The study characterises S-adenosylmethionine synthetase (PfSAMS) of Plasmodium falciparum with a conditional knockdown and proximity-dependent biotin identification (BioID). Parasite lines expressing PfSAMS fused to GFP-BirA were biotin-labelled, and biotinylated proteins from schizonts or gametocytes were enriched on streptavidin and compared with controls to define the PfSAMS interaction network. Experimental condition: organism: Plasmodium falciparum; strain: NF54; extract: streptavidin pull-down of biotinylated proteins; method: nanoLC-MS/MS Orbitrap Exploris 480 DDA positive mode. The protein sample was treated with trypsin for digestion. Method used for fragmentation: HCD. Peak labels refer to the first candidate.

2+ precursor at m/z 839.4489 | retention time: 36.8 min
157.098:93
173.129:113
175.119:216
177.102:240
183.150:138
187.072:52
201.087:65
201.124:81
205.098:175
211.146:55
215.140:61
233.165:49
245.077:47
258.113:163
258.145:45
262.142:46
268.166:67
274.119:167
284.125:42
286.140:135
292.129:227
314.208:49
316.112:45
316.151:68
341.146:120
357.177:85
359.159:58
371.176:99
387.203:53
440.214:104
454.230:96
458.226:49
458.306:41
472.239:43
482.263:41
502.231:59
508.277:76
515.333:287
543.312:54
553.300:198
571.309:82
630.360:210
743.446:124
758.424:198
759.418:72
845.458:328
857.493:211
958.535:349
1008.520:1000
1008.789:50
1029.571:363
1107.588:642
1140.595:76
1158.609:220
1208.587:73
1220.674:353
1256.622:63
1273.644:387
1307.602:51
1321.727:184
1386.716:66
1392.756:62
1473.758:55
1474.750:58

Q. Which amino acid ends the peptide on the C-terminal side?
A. Arginine (R)

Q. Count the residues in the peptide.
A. 15 residues long.

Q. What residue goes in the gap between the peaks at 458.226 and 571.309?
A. Difference 113.083, in line with leucine or isoleucine (L/I) (residue mass 113.084).

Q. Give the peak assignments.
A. y1 175.119, y6 758.424, y7 845.458, y8 1008.520, y9 1107.588, y10 1220.674, y11 1321.727, y12 1392.756, b2 157.098, b3 286.140, b4 357.177, b5 458.226, b6 571.309, b5-18 440.214, b6-18 553.300, a3 258.145, a6 543.312, int PI-28 183.150, int GE 187.072, int EA 201.087, int PI 211.146, int TL 215.140, int TLV 314.208, int GEAT 359.159

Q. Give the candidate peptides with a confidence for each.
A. VGEATLVYSPIMLER, probability 99%

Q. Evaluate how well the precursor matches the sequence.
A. The theoretical value, m/z 839.4476, yields a relative error of +1.5 ppm.